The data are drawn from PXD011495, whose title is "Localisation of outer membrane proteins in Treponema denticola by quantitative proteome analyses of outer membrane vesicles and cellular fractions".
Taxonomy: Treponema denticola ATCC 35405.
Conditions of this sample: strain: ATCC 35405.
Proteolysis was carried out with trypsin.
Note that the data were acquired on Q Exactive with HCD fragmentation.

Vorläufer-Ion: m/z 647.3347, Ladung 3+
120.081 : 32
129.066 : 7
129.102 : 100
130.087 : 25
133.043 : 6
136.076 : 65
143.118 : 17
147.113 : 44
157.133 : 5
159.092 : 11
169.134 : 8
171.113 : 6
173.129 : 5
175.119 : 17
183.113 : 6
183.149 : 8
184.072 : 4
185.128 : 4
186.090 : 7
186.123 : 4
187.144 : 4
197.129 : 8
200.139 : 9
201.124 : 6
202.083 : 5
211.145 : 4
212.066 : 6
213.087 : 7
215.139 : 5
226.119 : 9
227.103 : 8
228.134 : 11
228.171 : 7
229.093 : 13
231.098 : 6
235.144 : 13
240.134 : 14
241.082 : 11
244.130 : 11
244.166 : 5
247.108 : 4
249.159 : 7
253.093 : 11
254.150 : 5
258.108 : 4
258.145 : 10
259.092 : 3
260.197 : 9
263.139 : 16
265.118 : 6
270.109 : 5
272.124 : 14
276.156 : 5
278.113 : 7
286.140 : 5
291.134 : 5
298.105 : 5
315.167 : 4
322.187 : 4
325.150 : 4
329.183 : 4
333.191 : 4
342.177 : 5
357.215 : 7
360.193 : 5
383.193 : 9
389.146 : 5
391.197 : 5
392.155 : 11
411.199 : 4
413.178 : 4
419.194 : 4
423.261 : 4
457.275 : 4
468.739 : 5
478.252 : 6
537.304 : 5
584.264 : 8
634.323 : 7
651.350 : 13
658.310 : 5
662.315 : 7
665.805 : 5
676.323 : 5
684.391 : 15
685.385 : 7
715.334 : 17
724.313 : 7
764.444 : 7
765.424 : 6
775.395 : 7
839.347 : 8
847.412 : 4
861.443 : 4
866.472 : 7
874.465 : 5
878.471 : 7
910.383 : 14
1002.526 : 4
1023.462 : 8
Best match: VKEYNLNNSNINNYIK 99%
Molecular formula: C85H134N24O28
Share of listed intensity explained: 35%
Bond coverage: 11 of 15
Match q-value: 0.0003
From protein: Uncharacterized protein (TDE_0559, Q73Q84)
Location: 65-80
Protein's organism: Treponema denticola
Residues whose order the peaks leave open: V1-K2, Y4-N5, L6-N7, N8-S9
Fragment matches: 129.102 is y1-H2O, 130.087 is y1-NH3, 136.076 is Imm-Y, 147.113 is y1, 211.145 is b2-NH3, 228.171 is b2, 260.197 is y2, 315.167 is int(SNI), 342.177 is int(NLN), 357.215 is b3, 391.197 is int(YNL), 392.155 is int(NNY), 423.261 is y3, 537.304 is y4, 634.323 is b5, 651.350 is y5, 764.444 is y6, 861.443 is b7, 878.471 is y7